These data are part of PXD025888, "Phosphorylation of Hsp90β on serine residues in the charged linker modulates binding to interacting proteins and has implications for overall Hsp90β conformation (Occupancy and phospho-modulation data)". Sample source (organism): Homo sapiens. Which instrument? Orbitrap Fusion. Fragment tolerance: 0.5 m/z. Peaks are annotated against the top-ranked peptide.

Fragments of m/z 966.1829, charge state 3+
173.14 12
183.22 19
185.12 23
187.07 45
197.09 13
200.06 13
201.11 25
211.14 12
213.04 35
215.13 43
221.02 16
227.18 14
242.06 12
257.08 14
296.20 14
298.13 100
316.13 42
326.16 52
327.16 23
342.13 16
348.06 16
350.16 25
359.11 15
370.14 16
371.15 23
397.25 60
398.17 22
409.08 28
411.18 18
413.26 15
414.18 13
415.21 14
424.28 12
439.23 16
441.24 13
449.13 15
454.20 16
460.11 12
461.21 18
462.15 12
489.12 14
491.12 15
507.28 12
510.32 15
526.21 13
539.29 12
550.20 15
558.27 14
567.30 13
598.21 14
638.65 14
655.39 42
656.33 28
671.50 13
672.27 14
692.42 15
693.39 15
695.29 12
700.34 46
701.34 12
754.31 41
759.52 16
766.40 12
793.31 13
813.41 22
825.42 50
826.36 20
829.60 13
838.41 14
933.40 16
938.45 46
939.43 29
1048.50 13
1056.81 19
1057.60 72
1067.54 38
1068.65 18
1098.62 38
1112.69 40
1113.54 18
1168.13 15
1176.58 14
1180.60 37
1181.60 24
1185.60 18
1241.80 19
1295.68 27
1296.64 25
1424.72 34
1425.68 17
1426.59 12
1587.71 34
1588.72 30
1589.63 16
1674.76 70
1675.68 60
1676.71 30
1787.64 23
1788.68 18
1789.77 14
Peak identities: 185.12 y1, 348.06 y2, 461.21 y3, 598.21 y4, 754.31 y6, 825.42 y7, 413.26 y7 2+, 938.45 y8, 1067.54 y9, 1180.60 y10, 1295.68 y11, 1424.72 y12, 1587.71 y13, 1674.76 y14, 838.41 y14 2+, 1185.60 y21 2+, 1241.80 y22 2+, 215.13 b2, 316.13 b3, 415.21 b4, 197.09 b2-H2O, 298.13 b3-H2O, 397.25 b4-H2O, 510.32 b5-H2O, 567.30 b6-H2O, 766.40 b8-H2O, 1112.69 b21-H2O 2+, 187.07 a2, 655.39 y5 or b13 2+, 398.17 b4-H2O isotope, 826.36 y7 isotope, 939.43 y8 isotope, 1068.65 y9 isotope, 1181.60 y10 isotope, 1296.64 y11 isotope, 1425.68 y12 isotope, 1588.72 y13 isotope, 1675.68 y14 isotope
Proposed peptides:
#1 TLTVLGAQPDLLSYEDLELAVGHLYR[Label:13C(6)15N(4)] | confident, 99%
Modified residues: a heavy SILAC label on R26
Theoretical neutral mass: 2895.5257 Da
Precursor mass error: +0.4 ppm
Share of listed intensity explained: 51%
Bonds covered: 17 of 25
Protein: MMS19 nucleotide excision repair protein homolog (MMS19, Q96T76)
Protein positions: 466-491
Species: Homo sapiens
Observed mass: 2895.527 Da
Order not shown by the fragments: T1-L2, G6-L12, V21-G22